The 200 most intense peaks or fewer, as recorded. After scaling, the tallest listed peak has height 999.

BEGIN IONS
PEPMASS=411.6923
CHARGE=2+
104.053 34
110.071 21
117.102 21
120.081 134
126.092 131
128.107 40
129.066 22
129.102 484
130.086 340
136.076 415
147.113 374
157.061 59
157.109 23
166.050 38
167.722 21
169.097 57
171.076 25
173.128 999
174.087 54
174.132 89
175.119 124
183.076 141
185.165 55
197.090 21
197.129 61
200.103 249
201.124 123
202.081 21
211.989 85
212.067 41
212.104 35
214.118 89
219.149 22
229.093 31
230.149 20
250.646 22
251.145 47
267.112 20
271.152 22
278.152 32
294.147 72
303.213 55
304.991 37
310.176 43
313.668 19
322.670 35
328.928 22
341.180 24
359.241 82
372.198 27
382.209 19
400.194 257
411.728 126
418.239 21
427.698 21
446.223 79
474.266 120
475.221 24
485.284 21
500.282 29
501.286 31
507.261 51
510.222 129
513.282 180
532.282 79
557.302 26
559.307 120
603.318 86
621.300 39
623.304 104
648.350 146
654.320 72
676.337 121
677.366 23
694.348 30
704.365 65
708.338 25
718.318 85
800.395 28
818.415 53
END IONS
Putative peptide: NSM[Oxidation]DLAR
P(correct): 90%
Precursor mass error: -0.1 ppm | Intensity explained: 8% | Backbone bonds with an ion: 5 of 6 | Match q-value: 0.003 | Order not shown by the fragments: L5-A6
Ion assignments:
104.053 immonium M
157.109 y1-H2O
174.087 a2
175.119 y1
202.081 b2
359.241 y3
474.266 y4
557.302 y5-CH4SO
621.300 y5
708.338 y6

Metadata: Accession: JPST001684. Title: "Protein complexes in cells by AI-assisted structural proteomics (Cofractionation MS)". Species sampled: Bacillus subtilis subsp. subtilis str. 168. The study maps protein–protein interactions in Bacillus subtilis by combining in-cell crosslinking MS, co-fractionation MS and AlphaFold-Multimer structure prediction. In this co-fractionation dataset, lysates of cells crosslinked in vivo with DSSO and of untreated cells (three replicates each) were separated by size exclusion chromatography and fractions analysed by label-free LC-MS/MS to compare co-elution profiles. Recorded for this sample: strain: 168. Protein digestion was performed with trypsin. The instrument in this experiment was Q Exactive.